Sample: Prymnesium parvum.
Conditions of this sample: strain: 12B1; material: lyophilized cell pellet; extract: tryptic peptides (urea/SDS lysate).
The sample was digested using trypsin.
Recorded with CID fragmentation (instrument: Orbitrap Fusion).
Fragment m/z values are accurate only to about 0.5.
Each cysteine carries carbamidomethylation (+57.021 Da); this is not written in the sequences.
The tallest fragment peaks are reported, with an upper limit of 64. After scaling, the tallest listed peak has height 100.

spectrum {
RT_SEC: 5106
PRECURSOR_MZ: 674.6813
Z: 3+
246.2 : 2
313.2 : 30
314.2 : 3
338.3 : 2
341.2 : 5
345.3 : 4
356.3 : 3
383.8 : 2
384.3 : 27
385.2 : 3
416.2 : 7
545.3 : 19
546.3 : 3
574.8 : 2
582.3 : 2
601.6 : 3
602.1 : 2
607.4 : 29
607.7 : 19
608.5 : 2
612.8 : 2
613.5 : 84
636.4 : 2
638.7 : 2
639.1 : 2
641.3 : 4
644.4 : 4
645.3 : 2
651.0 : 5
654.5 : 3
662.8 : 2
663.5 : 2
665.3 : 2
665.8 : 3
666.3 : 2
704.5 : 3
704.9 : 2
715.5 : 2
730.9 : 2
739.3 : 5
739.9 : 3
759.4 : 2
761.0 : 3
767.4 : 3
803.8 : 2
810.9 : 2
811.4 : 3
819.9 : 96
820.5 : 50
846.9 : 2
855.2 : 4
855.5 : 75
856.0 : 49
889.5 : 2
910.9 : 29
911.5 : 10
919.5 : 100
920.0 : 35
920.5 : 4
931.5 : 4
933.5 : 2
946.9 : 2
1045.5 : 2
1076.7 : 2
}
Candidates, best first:
* AIQAPIFHVNGDDVEAVAR 99%
Mods: none; Formula: C89H140N26O28; Calculated mass: 2021.0330 Da; Matched intensity: 67%; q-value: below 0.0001; Taxon: Prymnesium parvum; Precursor neutral mass: 2021.022 Da; Residues whose order the peaks leave open: A1-I2, P5-F7, H8-V9, G11-D13, A18-R19
Peaks accounted for: 246.2 (y2) | 313.2 (b3) | 345.3 (y3) | 356.3 (a4) | 384.3 (b4) | 385.2 (b4 isotope) | 416.2 (y4) | 545.3 (y5) | 607.4 (y17-H2O+++) | 613.5 (y17+++) | 641.3 (y12++) | 644.4 (y6) | 739.3 (b14++) | 803.8 (b15++) | 819.9 (y15++) | 855.5 (y16++) | 910.9 (y17-NH3++ or y17-H2O++) | 919.5 (y17++) | 931.5 (y9) | 1045.5 (y10)